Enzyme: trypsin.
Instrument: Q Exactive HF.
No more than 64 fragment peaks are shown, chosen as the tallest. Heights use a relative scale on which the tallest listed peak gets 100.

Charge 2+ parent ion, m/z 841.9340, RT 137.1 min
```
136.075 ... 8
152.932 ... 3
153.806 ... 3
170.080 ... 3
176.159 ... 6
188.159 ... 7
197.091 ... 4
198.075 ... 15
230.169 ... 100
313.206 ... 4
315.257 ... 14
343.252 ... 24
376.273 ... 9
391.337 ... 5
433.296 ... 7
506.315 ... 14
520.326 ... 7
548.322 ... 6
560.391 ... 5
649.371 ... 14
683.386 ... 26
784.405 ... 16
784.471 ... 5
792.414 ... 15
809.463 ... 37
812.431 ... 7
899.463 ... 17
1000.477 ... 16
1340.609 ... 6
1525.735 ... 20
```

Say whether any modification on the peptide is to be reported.
Yes; a TMT 6/10/11-plex tag on the N-terminus and a TMT 6/10/11-plex tag on K10.

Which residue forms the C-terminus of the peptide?
Lysine (K)

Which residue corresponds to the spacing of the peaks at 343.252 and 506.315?
The separation is 163.063, consistent with tyrosine (Y) at residue mass 163.063.

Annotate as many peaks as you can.
376.27 is y1 +K[TMT6plex], 520.33 is y3 +GS, 683.39 is y4 +Y, 899.46 is y6 +TD, 1340.61 is y9 +YYD, 343.25 is b1 +[TMT6plex]-L, 506.32 is b2 +Y, 784.41 is b4 +YD, 1000.48 is b6 +TD, 315.26 is a1, 136.08 is imm(Y), 230.17 is whole tag

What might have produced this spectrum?
[TMT6plex]-LYYDTDYGSK[TMT6plex] (prob. 0.98)

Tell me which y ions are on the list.
y1, y3, y4, y6 and y9.

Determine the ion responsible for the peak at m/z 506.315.
What appears at m/z 506.315 is b2, namely the first 2 residues (LY), charge 1+.